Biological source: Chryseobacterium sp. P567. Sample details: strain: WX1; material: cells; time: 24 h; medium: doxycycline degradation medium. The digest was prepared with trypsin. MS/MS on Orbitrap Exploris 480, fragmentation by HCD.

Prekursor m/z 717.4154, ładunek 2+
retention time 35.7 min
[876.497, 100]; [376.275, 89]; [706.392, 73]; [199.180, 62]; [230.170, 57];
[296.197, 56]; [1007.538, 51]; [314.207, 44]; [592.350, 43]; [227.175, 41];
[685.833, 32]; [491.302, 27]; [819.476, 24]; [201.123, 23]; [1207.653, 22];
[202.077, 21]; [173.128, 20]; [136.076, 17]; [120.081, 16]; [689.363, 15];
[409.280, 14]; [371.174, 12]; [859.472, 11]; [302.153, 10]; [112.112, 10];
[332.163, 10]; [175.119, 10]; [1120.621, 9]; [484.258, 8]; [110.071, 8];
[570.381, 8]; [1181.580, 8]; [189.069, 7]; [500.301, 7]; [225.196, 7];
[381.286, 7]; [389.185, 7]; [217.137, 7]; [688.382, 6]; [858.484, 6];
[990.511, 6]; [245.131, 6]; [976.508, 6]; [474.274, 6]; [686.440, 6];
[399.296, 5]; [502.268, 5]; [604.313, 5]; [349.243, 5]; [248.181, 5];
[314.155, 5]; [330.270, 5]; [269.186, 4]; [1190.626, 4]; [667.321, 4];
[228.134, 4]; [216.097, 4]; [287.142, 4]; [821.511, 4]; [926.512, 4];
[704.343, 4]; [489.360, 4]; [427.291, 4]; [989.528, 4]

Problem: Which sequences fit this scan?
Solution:
* LISLMGLNTDK[+229.1629]	0.99

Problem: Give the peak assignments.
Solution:
int IS-CO 173.128
int MG 189.069
a2+ 199.180
int IS 201.123
int NT 216.097
int LM-CO 217.137
b2+ 227.175
int LN 228.134
cleaved tag 230.170
int LM 245.131
b3-H2O+ 296.197
int LMG 302.153
int SLM-H2O 314.155
b3+ 314.207
int SLM 332.163
y1+ 376.275
int SLMG 389.185
a4+ 399.296
b4-H2O+ 409.280
b4+ 427.291
y2-NH3+ 474.274
y2+ 491.302
y3+ 592.350
y4-H2O+ 688.382
y4-NH3+ 689.363
y4+ 706.392
y5+ 819.476
y6-H2O+ 858.484
y6-NH3+ 859.472
y6+ 876.497
y7-H2O+ 989.528
y7-NH3+ 990.511
y7+ 1007.538
y8+ 1120.621
y9-NH3+ 1190.626
y9+ 1207.653

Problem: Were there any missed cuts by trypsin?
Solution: The peptide contains none.